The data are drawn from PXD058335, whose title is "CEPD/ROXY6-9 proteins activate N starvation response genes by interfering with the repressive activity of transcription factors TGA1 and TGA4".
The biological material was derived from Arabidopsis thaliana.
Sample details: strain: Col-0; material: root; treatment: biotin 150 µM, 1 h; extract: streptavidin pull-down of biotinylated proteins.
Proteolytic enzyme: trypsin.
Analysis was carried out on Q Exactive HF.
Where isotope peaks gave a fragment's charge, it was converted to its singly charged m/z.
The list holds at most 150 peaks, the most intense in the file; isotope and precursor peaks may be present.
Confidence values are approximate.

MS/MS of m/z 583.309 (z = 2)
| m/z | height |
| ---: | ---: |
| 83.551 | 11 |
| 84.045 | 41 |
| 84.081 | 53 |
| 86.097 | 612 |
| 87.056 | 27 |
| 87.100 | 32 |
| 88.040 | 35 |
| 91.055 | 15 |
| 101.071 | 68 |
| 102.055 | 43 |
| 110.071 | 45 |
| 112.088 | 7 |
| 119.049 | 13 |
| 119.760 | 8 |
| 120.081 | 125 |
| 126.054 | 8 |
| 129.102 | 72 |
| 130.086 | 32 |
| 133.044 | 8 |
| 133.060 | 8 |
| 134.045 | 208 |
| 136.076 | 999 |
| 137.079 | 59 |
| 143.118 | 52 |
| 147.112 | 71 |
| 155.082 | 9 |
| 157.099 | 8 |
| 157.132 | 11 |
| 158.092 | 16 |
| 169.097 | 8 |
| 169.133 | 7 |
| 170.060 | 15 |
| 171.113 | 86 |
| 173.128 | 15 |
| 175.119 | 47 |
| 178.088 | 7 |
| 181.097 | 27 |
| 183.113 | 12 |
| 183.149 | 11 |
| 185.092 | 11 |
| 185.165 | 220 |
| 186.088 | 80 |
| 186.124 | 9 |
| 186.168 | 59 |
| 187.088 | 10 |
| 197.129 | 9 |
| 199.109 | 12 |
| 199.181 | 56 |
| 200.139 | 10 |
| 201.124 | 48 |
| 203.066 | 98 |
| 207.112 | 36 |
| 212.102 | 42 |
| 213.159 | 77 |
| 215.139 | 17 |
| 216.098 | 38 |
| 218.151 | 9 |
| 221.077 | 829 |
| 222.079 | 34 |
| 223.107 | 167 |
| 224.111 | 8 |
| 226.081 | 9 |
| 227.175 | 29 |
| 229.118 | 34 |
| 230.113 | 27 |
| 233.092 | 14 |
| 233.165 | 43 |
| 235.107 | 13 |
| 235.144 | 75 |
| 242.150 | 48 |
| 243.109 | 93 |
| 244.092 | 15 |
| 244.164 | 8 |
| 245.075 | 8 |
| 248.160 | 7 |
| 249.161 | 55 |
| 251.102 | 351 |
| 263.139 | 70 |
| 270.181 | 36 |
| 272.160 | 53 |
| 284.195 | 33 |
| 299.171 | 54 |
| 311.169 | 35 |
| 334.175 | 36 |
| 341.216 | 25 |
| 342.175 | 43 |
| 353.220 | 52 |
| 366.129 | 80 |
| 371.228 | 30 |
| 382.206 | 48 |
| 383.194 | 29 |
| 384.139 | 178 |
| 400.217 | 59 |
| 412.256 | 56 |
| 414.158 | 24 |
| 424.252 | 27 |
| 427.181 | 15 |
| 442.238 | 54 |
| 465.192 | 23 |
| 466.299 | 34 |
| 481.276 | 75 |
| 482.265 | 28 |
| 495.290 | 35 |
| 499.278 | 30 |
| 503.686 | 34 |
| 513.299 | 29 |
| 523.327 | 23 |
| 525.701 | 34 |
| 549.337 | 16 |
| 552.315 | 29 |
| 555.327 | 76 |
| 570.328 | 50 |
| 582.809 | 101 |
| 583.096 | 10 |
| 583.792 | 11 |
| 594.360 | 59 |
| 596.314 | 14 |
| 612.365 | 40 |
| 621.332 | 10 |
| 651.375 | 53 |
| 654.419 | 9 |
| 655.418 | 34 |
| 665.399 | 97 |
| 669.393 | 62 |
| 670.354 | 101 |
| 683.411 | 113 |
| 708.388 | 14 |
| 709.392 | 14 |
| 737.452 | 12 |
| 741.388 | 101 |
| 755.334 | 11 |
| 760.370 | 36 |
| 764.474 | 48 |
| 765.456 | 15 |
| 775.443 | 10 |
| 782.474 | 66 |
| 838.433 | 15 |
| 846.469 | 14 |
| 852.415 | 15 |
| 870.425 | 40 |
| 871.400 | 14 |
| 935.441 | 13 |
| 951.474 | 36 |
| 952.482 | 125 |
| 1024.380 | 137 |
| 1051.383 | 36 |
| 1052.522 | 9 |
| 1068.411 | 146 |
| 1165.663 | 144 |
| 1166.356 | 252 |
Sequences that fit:
* LGIQTVAVYSD: 99%
Calculated mass: 1164.6027 Da | Explained intensity: 56% | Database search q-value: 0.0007 | Measured neutral mass: 1164.603 Da
Ion assignments: Q-17 immonium = 84.05, L/I immonium = 86.10, L/I immonium+i = 87.10, D immonium = 88.04, Q immonium = 101.07, y1 = 134.05, Y immonium = 136.08, Y immonium+i = 137.08, a2 = 143.12, b2 = 171.11, internal TV-28 = 173.13, internal TV-18 = 183.11, internal TV = 201.12, y2-18 = 203.07, internal QT-18 = 212.10, y2 = 221.08, y2+i = 222.08, internal YS-28 = 223.11, internal YS-28+i = 224.11, internal QT = 230.11, internal YS-18 = 233.09, internal VY-28 = 235.14, internal IQ = 242.15, internal YS = 251.10, internal VY = 263.14, internal VAV = 270.18, internal TVA = 272.16, b3 = 284.20, internal GIQ = 299.17, internal AVY = 334.18, y3-18 = 366.13, internal TVAV = 371.23, y3 = 384.14, internal GIQT = 400.22, b4 = 412.26, y4-18 = 465.19, b5-18 = 495.29, b5 = 513.30, b6-18 = 594.36, b6 = 612.37, b7-18 = 665.40, b7 = 683.41, b8-18 = 764.47, b8-17 = 765.46, b8 = 782.47, y10 = 1052.52